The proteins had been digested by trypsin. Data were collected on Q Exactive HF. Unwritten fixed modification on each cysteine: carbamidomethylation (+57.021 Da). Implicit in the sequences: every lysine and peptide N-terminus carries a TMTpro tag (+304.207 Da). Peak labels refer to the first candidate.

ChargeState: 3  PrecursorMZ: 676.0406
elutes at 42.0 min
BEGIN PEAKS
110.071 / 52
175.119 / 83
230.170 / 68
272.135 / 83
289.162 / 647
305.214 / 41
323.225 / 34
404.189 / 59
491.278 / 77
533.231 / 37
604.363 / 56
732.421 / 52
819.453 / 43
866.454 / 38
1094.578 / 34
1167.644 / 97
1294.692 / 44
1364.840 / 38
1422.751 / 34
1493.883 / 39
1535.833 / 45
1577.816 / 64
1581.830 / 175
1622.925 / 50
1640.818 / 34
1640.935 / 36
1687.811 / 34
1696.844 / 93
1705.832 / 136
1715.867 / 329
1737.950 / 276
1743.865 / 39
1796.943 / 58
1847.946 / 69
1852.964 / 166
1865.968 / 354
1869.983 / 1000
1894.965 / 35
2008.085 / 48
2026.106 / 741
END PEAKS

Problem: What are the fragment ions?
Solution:
ion	m/z
y_1 +R	175.12
y_2 +N	289.16
y_3 +N[+0.9840]	404.19
y_4 +E	533.23
y_6 +KE	1094.58
y_8 +SL	1294.69
y_9 +Q	1422.75
y_10 +I	1535.83
b_2 +GE	491.28
b_3 +I	604.36
b_4 +Q	732.42
b_5 +S	819.45
b_7 +LK	1364.84
b_8 +E	1493.88
b_9 +E	1622.93
b_10 +N[+0.9840]	1737.95
y_2-NH3	272.14
parent	2026.11
tag ion	305.21

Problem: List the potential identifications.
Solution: GEIQSLKEEN[+0.9840]NR
Posterior probability: 0.99